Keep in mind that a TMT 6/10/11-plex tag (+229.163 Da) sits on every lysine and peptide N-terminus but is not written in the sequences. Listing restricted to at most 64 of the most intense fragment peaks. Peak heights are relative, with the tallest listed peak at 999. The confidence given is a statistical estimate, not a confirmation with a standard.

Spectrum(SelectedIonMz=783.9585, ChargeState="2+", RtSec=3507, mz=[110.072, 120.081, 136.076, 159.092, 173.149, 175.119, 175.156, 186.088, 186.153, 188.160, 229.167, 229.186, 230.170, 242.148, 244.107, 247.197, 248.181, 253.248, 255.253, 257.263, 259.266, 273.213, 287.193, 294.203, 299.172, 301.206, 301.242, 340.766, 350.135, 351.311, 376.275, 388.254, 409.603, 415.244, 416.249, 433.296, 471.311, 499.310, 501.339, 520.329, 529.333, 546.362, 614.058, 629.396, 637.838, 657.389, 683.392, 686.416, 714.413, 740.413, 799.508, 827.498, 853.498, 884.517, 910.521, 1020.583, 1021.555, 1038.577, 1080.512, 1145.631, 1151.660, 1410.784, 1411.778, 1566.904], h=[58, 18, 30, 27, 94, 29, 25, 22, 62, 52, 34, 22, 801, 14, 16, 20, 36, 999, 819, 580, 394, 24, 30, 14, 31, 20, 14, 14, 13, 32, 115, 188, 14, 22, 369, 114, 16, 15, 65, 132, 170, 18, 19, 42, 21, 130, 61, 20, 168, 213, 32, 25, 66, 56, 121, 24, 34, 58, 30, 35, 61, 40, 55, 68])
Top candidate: GELQVAGKER with a sodium ion in place of a proton (+21.982 Da); the site is not settled [0.40] or something else [0.60]
Observed mass: 1565.902 Da
Peak assignments:
mz,ion
230.170,cleaved tag
740.413,y4
657.389,b4
910.521,y6
1151.660,y8
683.392,y3
1038.577,y7
884.517,b7
1021.555,y7-NH3
287.193,b1
175.119,y1
827.498,b6
1020.583,y7-H2O

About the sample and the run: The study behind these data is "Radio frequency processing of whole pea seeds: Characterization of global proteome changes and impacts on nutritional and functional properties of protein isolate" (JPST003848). In terms of species, the sample is from Lathyrus oleraceus subsp. oleraceus. Recorded for this sample: material: seed protein isolate. The peptides result from digestion with trypsin. The spectra were recorded on Q Exactive.